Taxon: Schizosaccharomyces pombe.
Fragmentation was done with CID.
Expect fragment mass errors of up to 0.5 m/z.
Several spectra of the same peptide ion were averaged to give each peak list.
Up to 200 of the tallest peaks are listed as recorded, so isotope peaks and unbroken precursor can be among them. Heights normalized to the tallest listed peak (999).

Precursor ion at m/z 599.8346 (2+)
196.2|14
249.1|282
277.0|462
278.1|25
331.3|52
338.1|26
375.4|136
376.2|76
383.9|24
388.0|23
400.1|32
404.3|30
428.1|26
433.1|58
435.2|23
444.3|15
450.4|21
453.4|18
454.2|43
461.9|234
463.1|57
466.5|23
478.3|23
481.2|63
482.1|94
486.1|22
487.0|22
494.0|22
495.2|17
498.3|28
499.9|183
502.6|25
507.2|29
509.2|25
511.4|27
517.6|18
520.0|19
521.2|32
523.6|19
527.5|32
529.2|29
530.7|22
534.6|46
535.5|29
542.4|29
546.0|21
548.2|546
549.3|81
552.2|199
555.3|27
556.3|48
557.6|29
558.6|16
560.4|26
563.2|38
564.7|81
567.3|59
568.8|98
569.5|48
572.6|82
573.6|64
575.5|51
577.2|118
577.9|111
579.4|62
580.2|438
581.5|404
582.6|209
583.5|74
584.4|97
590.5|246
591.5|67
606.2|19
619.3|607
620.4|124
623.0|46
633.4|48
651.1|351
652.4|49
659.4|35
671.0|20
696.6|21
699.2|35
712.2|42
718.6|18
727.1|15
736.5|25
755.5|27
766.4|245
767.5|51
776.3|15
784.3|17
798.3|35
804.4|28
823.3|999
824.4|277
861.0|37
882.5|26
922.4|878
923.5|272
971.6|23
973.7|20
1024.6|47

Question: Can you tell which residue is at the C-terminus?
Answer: Arginine (R).

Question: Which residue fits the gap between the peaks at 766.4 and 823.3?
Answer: The gap comes to 56.9. The residue that fits is glycine (G), residue mass 57.0.

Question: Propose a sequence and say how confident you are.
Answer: {"YLVGFAPLYR": "secure, 99%"}

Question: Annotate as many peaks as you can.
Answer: 249.1: a2; 277.0: b2; 338.1: y2; 433.1: b4; 461.9: y8^2+; 548.2: y4; 549.3: y4 isotope; 552.2: a5; 580.2: b5; 590.5: prec-H2O^2+; 619.3: y5; 620.4: y5 isotope; 651.1: b6; 766.4: y6; 767.5: y6 isotope; 823.3: y7; 824.4: y7 isotope; 922.4: y8; 923.5: y8 isotope